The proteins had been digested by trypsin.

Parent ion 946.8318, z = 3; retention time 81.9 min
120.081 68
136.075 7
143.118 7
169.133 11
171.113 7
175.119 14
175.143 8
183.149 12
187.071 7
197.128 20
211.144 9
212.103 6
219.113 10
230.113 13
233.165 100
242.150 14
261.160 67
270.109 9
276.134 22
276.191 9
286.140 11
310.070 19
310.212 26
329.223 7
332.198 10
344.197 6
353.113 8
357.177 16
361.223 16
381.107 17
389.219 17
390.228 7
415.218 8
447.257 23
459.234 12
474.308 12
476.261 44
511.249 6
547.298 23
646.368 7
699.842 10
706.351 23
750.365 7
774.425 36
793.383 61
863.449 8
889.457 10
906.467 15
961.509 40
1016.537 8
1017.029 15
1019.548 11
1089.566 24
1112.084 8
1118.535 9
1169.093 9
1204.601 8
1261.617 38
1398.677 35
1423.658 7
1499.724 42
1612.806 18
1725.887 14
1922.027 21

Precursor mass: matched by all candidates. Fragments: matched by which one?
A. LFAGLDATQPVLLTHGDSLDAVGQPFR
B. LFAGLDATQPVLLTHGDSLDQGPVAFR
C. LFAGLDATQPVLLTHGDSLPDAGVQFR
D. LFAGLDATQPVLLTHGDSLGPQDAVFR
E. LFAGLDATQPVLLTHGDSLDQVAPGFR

E

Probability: 99%
Peak assignments: 120.081 (F immonium), 143.118 (internal-GL-28), 169.133 (internal-PV-28), 171.113 (internal-GL), 175.119 (y1), 187.071 (internal-DA), 197.128 (internal-PV), 212.103 (internal-TQ-18), 219.113 (internal-FA), 230.113 (internal-TQ), 233.165 (a2), 242.150 (internal-AGL), 261.160 (b2), 276.134 (internal-FAG), 286.140 (internal-GLD), 310.212 (internal-PVL), 332.198 (b3), 357.177 (internal-LDQ), 361.223 (a4), 389.219 (b4), 459.234 (y4-17), 476.261 (y4), 547.298 (y5), 646.368 (y6), 699.842 (y13^2), 750.365 (y14^2), 774.425 (y7), 863.449 (y16^2), 889.457 (y8), 961.509 (y18^2), 1016.537 (y19-18^2), 1017.029 (y19-17^2), 1089.566 (y10), 1169.093 (y22^2), 1204.601 (y11), 1261.617 (y12), 1398.677 (y13), 1499.724 (y14), 1612.806 (y15), 1725.887 (y16), 1922.027 (y18)